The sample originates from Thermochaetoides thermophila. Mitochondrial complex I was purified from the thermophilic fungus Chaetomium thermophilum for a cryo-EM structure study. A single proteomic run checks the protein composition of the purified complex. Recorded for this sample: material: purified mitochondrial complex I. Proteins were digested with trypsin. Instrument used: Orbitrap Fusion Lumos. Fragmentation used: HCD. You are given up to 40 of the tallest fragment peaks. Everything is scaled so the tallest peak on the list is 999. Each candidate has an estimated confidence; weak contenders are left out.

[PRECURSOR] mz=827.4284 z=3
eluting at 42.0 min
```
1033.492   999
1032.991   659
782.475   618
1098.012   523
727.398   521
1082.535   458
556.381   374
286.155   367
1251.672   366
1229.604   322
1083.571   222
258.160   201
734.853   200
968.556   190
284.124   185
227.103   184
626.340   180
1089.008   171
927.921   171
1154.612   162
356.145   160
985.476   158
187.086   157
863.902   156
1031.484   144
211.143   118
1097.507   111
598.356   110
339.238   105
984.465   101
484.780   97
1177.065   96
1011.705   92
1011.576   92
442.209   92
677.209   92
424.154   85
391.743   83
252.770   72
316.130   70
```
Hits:
1. KAADVLEPEEFPADWPEPLKAK, probability 90%
Modified residues: none
Elemental formula: C115H174N26O35
Mass error: -0.0 ppm
Intensity explained: 42%
Bonds covered: 8 of 21
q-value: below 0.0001
From protein: Cholesterol oxidase (CTHT_0027980, G0S7F7)
Protein positions: 252-273
Organism: Chaetomium thermophilum
Observed mass: 2479.263 Da
Order not shown by the fragments: K1-L6, P8-E10, A13-D14, P16-E17, P18-K22
Marked peaks:
m/z 284.124: int. PAD
m/z 339.238: int. PLK
m/z 356.145: int. EPE
m/z 391.743: y7(2+)
m/z 484.780: y8(2+)
m/z 556.381: y5
m/z 598.356: b6
m/z 626.340: y11(2+)
m/z 727.398: b7
m/z 782.475: y7
m/z 968.556: y8
m/z 1082.535: b10
m/z 1154.612: y10
m/z 1229.604: b11
m/z 1251.672: y11